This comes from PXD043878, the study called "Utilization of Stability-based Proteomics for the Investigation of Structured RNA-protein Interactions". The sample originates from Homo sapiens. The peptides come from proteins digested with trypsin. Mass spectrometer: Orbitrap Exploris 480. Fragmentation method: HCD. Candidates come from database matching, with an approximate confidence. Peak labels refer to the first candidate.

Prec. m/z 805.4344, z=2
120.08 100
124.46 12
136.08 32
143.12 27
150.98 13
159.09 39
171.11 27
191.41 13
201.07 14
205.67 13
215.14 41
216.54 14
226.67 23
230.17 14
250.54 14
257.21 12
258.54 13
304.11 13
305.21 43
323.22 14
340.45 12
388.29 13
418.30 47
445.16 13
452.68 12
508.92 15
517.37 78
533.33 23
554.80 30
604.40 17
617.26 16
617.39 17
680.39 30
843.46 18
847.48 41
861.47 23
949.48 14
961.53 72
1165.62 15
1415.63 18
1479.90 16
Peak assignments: 120.08 (imm(F)) | 305.21 (cleaved tag) | 418.30 (b1) | 517.37 (b2) | 604.40 (b3) | 847.48 (b5) | 961.53 (b6) | 1165.62 (b8)
Top candidate: [TMTpro]-LVSQDNFGLELA
Posterior probability: 99%
Modifications: a TMTpro tag on the N-terminus | Molecular formula: C66[13C]7H117N15[15N]2O23 | Theoretical neutral mass: 1608.8684 Da | Bonds covered: 6 of 11 | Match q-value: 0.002 | Source protein: Spectrin beta chain, non-erythrocytic 2 (SPTBN2, O15020) | Protein positions: 447-458 | Peptide ends: one end was not made by the enzyme | Order not shown by the fragments: Q4-D5, F7-G8, L9-A12